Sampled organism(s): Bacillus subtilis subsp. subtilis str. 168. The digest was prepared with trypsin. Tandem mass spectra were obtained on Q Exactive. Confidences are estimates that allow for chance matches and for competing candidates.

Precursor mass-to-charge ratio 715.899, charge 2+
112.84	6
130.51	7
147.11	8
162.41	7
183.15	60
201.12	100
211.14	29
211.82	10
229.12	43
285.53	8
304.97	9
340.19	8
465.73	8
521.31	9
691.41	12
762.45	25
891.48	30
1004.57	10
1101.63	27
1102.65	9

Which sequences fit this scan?
DITPIEAGIGFAVK
Conf.: secure
Other candidates: none found

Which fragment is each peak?
201.12 a2
183.15 int(PI-CO)
229.12 b2
891.48 y9
211.14 int(PI)
1101.63 y11
762.45 y8
691.41 y7
1004.57 y10
521.31 y5
147.11 y1

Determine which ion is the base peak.
Peak m/z 201.12 -> a2: the first 2 residues (DI), charge 1+, minus CO.

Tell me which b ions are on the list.
b2.

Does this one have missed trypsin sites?
Zero missed sites.

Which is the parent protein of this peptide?
Aminomethyltransferase (gcvT, P54378), residues 247 to 260.